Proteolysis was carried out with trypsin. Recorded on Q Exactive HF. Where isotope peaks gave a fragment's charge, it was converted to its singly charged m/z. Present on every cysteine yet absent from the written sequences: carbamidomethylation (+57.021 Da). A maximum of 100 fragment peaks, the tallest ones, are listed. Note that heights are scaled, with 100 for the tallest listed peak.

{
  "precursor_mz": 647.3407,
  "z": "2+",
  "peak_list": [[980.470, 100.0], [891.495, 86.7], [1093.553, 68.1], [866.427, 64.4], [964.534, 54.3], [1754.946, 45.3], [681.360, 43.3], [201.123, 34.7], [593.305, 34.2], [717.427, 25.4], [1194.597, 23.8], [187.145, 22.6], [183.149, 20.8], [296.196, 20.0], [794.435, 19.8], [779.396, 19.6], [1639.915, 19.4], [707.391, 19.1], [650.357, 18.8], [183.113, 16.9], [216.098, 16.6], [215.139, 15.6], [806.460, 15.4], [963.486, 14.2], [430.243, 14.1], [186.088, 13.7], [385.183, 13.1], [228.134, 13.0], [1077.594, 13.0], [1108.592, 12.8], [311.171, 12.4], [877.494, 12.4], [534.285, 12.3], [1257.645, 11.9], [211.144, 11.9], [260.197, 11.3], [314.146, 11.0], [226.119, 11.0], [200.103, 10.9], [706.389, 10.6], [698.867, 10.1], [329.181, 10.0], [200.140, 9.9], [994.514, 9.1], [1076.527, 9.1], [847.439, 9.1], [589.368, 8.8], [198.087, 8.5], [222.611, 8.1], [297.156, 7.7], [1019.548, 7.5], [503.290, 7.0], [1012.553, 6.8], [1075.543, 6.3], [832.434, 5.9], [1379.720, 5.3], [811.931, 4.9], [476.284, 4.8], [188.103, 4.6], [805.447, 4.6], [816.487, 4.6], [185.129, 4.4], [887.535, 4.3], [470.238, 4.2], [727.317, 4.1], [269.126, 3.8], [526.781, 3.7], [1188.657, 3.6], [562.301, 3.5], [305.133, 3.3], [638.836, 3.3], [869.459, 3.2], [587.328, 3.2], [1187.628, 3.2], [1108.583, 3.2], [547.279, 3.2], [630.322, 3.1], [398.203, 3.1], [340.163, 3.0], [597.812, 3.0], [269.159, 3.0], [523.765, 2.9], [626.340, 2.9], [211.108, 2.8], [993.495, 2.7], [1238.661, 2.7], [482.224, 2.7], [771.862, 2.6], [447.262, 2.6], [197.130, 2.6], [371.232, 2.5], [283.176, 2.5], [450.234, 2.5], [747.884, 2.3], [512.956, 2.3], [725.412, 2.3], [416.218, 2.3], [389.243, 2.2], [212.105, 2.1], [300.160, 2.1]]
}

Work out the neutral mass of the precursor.
1292.667 Da, from (m/z − 1.00728) × 2.

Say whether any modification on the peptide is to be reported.
No, none to report.

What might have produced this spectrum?
VTLNSEFNELK
Confidence: almost certain, 99%
Other candidates: n/a

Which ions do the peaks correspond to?
y_8 980.470
y_9 1093.553
y_7 866.427
b_2 201.123
y_10 1194.597
b_3-H2O 296.196
y_6 779.396
y_5 650.357
b_2-H2O 183.113
TLN-H2O internal 311.171
y_2 260.197
TLN internal 329.181
y_9-NH3 1076.527
y_4 503.290
y_9-H2O 1075.543
y_9++ 547.279
y_10++ 597.812
y_8-NH3++ 482.224
y_3-H2O 371.232
TLNS internal 416.218
y_3 389.243

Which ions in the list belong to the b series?
b2.

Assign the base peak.
Identity of m/z 980.470: y_8 - the last 8 residues (NSEFNELK), charge 1+.